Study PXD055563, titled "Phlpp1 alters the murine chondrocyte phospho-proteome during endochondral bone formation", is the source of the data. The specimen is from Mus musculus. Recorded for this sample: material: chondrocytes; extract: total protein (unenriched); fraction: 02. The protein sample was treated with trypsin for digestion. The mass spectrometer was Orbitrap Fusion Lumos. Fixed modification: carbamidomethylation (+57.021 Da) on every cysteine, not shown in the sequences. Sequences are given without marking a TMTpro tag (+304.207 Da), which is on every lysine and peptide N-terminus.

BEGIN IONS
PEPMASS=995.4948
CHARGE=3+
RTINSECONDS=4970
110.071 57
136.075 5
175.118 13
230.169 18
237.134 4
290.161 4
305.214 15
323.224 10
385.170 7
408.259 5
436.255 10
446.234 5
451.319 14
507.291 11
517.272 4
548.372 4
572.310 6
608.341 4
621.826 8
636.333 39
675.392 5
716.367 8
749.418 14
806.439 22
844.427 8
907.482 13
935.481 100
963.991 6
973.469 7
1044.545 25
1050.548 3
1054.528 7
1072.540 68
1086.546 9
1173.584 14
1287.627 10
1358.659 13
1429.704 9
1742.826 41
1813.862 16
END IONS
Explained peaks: 110.071 immonium H; 175.118 y1; 237.134 int. HV; 305.214 cleaved tag; 385.170 int. APSE; 408.259 a1; 436.255 b1; 446.234 y4; 507.291 b2; 517.272 y5; 608.341 a3; 621.826 b9^2; 636.333 b3; 716.367 y7; 749.418 b4; 806.439 b5; 844.427 y8; 907.482 a6; 935.481 b6; 973.469 y9; 1044.545 a7; 1054.528 b7-18; 1072.540 b7; 1086.546 y10; 1173.584 y11; 1287.627 y12; 1358.659 y13; 1429.704 y14; 1742.826 y17; 1813.862 y18
Best match: MAEIGEHVAPSEAANSLEQAQAAAER 0.99
Mods: only the fixed ones
Chemical formula: C118[13C]7H203N35[15N]2O45S
Calculated monoisotopic mass: 2983.4630 Da
Share of listed intensity explained: 88%
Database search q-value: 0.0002
Taxon: Mus musculus
Observed mass: 2983.463 Da
Order not shown by the fragments: P10-E12, A20-Q21, A23-E25